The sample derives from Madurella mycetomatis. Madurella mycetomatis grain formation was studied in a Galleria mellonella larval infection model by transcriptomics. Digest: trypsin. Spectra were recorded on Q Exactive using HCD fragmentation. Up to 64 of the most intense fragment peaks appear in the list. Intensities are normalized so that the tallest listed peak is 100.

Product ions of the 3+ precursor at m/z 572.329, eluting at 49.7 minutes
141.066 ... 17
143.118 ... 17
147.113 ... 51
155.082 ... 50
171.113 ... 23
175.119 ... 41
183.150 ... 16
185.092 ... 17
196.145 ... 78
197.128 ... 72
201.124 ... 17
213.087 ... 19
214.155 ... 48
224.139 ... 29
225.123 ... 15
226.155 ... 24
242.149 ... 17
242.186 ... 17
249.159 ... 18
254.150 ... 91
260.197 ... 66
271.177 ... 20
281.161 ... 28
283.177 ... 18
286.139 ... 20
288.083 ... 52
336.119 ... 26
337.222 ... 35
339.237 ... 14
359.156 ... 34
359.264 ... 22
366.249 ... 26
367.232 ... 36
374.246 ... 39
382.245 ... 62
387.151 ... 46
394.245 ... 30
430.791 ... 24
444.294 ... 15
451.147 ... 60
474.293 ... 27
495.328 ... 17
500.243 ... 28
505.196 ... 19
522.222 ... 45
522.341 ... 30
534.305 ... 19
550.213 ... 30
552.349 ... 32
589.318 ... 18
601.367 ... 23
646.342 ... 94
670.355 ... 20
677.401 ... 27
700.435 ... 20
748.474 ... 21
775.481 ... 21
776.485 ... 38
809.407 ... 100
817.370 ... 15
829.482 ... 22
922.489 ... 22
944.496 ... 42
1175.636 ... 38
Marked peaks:
y1	147.113
a2	214.155
b2-H2O	224.139
b2-NH3	225.123
b2	242.149
y2-H2O	242.186
int(PGV)	254.150
y2	260.197
a3	271.177
b3-H2O	281.161
int(KPG)	283.177
int(GDD)	288.083
int(YGD)	336.119
int(LKP)	339.237
y3	359.264
int(PGVI)	367.232
int(KPGV)	382.245
int(GDDV)	387.151
b4-H2O	394.245
int(YGDD)	451.147
y4	474.293
b5-H2O	522.341
y5	589.318
y6	646.342
b13-NH3 2+	670.355
b7-NH3	677.401
b8-H2O	775.481
y7	809.407
y8	922.489
y11	1175.636
Likeliest peptide: QLGLKPGVIYGDDVLK
How sure: almost certain
Other contenders: none
PTMs: none
Intensity explained: 54%
Source protein: Fructose-bisphosphate aldolase (MMYC01_201349, G0Z837)
Observed mass: 1713.965 Da
Order not fixed by the main ion series: Q1-L2, G3-K5, P6-V8